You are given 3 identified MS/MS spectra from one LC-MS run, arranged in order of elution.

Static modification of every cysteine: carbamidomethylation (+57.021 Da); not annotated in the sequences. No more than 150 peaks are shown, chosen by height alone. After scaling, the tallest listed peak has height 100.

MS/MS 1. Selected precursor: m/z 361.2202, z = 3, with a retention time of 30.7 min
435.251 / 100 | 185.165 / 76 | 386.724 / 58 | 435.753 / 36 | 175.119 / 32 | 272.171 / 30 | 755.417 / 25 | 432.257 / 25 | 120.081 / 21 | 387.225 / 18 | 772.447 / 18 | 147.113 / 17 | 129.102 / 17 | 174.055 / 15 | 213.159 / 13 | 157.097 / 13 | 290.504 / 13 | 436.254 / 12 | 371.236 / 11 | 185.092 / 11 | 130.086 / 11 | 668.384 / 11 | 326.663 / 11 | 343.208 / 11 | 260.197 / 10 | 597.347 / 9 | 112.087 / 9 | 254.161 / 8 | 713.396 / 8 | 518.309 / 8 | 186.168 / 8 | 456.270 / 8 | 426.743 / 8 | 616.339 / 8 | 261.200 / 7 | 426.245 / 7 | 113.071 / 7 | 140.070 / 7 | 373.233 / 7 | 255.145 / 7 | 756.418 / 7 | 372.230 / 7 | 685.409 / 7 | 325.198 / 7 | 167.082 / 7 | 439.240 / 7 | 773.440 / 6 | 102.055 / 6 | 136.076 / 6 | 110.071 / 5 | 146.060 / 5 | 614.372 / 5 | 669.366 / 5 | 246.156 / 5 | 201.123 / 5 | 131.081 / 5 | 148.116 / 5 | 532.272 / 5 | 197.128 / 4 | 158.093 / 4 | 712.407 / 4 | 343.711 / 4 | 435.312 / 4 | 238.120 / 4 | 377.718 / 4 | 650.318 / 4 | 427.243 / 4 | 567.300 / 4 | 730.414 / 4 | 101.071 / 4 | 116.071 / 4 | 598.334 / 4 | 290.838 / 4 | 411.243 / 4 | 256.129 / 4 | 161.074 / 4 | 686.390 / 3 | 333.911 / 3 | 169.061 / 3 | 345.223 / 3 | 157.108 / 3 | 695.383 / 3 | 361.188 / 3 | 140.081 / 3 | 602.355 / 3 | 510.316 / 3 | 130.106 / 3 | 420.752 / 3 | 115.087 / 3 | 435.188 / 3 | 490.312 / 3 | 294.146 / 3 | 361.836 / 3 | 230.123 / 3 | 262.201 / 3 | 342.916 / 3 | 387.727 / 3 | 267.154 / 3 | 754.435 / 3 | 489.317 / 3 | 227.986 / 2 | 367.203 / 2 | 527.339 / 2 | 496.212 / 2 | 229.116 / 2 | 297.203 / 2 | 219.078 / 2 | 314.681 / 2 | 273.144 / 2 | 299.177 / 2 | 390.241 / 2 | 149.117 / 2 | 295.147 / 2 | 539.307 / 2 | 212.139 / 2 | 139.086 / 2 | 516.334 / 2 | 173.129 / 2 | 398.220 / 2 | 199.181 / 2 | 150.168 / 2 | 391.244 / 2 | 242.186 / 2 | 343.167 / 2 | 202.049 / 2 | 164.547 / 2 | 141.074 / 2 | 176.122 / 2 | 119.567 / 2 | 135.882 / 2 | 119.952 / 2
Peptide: LVPSASVRPR
ID confidence: secure
Mods: none
Formula: C47H84N16O13
Source protein: Alanine--tRNA ligase, mitochondrial (AARS2, Q5JTZ9)
Taxon: Homo sapiens
Annotation:
y8++	435.251
a2+	185.165
y7++	386.724
y8++ isotope	435.753
y1+	175.119
y2+	272.171
y7-NH3+	755.417
y7++ isotope	387.225
y7+	772.447
b2+	213.159
PS-CO internal	157.097
y8+++	290.504
y8++ 2nd isotope	436.254
PS internal	185.092
y6-NH3+	668.384
y6++	343.208
y5-NH3+	597.347
imm. R-NH3	112.087
a2+ isotope	186.168
y8-H2O++ isotope	426.743
y8-H2O++	426.245
y2-NH3+	255.145
y7-NH3+ isotope	756.418
y6+	685.409
PS-H2O internal	167.082
y5+	614.372
VP internal	197.128
y1-NH3+	158.093
y6++ isotope	343.711
PSA-H2O internal	238.120
y7-H2O++	377.718
y8-H2O++ 2nd isotope	427.243
PSASVR internal	598.334
y8+++ isotope	290.838
y3-NH3+	411.243
PSA internal	256.129
y1-H2O+	157.108
y4-NH3+	510.316
y7++ 2nd isotope	387.727
y7-H2O+	754.435
y4+	527.339
y5-NH3++	299.177
y1+ isotope	176.122
Probable second peptide in the scan: RPANQFVPR [z=3] - b2+ 254.161, b3+ 325.198, y3+ 371.236, b4+ 439.240, y4+ 518.309, b5+ 567.300

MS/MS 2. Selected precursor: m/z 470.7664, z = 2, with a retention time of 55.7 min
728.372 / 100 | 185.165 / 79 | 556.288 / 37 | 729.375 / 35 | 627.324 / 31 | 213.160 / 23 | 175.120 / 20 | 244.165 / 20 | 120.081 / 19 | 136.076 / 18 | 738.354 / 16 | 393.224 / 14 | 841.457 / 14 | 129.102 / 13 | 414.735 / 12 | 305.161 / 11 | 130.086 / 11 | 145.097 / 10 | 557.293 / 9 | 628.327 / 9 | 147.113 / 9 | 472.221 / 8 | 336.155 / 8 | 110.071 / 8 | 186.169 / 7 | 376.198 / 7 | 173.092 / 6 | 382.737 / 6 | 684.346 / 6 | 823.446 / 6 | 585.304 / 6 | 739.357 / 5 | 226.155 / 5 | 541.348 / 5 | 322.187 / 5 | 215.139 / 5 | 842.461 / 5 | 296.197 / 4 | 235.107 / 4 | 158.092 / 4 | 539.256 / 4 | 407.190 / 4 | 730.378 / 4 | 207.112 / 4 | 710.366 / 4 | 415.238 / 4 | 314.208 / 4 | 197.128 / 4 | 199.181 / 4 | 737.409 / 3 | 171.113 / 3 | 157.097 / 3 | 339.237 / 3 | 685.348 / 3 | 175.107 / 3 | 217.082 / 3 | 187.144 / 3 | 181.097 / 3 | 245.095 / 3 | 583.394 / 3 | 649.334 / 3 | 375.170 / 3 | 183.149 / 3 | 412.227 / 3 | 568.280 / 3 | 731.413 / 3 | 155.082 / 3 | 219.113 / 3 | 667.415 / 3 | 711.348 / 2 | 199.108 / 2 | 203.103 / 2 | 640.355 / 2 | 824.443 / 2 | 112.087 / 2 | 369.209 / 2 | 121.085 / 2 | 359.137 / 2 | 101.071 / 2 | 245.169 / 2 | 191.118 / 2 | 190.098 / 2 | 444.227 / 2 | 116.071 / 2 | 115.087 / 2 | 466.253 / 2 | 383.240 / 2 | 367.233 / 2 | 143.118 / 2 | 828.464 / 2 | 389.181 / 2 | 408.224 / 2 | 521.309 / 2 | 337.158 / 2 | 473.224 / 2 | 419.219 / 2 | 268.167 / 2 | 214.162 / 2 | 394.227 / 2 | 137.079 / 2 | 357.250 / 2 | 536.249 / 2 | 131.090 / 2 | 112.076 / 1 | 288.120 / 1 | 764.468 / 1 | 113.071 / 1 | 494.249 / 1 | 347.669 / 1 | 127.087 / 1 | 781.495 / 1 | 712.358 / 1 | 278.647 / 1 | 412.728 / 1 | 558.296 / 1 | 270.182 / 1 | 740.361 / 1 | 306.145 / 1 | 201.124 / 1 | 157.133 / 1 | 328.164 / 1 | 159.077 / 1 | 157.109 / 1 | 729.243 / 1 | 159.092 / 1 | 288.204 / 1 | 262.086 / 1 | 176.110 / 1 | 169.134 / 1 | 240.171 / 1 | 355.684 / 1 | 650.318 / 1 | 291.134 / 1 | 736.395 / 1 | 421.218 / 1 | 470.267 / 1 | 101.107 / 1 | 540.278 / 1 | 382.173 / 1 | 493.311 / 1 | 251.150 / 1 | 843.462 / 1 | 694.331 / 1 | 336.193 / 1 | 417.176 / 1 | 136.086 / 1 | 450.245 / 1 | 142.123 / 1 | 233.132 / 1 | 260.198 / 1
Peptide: VLTAYAFR
ID confidence: secure
Mods: none
Formula: C45H69N11O11
Annotation:
y6+	728.372
a2+	185.165
y4+	556.288
y6+ isotope	729.375
y5+	627.324
b2+	213.160
y1+	175.120
imm. F	120.081
imm. Y	136.076
y3+	393.224
y7+	841.457
y2-NH3+	305.161
TA-CO internal	145.097
y4+ isotope	557.293
y5+ isotope	628.327
TAY internal	336.155
a2+ isotope	186.169
y3-NH3+	376.198
TA internal	173.092
y7-H2O+	823.446
y2+	322.187
LT internal	215.139
y7+ isotope	842.461
b3-H2O+	296.197
AY internal	235.107
y1-NH3+	158.092
y4-NH3+	539.256
TAYA internal	407.190
y6+ 2nd isotope	730.378
AY-CO internal	207.112
y6-H2O+	710.366
b3+	314.208
LT-H2O internal	197.128
LT-CO internal	187.144
y7-H2O++	412.227
TA-H2O internal	155.082
AF internal	219.113
y6-NH3+	711.348
y7-H2O+ isotope	824.443
imm. R-NH3	112.087
imm. F isotope	121.085
AF-CO internal	191.118
b4-H2O+	367.233
TAY internal isotope	337.158
b2+ isotope	214.162
y3+ isotope	394.227
imm. Y isotope	137.079
y6-NH3+ isotope	712.358
y4++	278.647
y7-H2O++ isotope	412.728
y4+ 2nd isotope	558.296
AYA internal	306.145
y1-H2O+	157.109
y6-H2O++	355.684
YAF internal	382.173
y7+ 2nd isotope	843.462
Probable second peptide in the scan: LPM[Oxidation]NLLPK [z=2] - y1+ 147.113, y2+ 244.165, y3+ 357.250, b4+ 472.221, b5+ 585.304, y6+ 731.413, y7+ 828.464

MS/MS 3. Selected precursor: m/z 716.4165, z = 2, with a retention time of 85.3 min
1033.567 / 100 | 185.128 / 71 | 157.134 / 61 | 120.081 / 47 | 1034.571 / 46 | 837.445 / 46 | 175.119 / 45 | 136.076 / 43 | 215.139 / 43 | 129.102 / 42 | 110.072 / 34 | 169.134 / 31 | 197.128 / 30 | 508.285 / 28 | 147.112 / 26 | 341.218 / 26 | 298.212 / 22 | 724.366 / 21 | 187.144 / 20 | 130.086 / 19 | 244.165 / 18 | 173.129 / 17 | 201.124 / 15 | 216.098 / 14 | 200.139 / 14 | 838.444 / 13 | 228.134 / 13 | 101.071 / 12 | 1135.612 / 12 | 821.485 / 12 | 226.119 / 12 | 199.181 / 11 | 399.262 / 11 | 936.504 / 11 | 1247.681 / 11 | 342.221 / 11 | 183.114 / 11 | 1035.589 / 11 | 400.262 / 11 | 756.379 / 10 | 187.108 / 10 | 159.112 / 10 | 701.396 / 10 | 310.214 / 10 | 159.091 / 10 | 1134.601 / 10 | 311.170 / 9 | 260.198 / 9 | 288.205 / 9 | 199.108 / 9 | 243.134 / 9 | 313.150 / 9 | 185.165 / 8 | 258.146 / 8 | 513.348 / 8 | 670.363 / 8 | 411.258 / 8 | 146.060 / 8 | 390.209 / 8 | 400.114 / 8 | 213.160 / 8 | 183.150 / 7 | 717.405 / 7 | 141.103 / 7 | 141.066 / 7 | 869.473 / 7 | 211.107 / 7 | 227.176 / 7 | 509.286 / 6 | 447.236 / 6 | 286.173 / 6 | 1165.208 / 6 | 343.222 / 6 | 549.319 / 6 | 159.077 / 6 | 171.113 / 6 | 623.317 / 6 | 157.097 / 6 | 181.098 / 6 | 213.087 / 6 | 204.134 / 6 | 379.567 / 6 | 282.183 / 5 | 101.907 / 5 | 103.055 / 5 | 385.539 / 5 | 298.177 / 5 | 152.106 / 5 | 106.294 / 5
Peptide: AILTPVLTDFSVR
ID confidence: secure
Mods: none
Formula: C66H110N16O19
Source protein: Intermembrane lipid transfer protein VPS13B (VPS13B, Q7Z7G8)
Taxon: Homo sapiens
Annotation:
y9+	1033.567
b2+	185.128
a2+	157.134
imm. F	120.081
y9+ isotope	1034.571
y7+	837.445
y1+	175.119
y4+	508.285
b3+	298.212
y6+	724.366
y7+ isotope	838.444
y10+ isotope	1135.612
b4+	399.262
y8+	936.504
y11+	1247.681
PVL internal	310.214
y10+	1134.601
LTPV internal	411.258
y4+ isotope	509.286
y5+	623.317
TPV internal	298.177

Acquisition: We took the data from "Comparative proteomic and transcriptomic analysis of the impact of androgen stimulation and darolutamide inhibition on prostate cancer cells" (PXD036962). The sample is from Homo sapiens. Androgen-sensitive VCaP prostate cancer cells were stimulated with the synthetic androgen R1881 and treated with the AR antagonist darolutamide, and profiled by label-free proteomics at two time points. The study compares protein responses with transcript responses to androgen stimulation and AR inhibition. Conditions of this sample: strain: VCaP; material: prostate cancer cell line. The protease here was trypsin. MS instrument: Q Exactive Plus | fragmentation: HCD.